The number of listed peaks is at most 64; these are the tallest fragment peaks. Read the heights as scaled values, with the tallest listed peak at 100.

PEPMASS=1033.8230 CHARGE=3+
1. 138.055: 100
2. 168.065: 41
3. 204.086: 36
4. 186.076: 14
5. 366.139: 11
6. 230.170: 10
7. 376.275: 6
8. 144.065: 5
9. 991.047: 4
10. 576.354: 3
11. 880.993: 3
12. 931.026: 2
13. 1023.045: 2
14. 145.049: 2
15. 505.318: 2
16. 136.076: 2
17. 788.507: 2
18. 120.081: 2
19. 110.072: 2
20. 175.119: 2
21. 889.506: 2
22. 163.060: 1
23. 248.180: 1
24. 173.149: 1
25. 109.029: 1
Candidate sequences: unidentified
Precursor neutral mass: 3098.447 Da

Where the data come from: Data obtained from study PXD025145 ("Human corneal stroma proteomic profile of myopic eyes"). The sample was obtained from Homo sapiens. Sample conditions: run type: fraction series; material: corneal stroma tissue (surgical lenticule); clinical group: myopia; tmt channels: low myopia (3 pools) and high myopia (3 pools); fraction: fraction 8. Cleaved with trypsin. Instrument and fragmentation method: Q Exactive, HCD.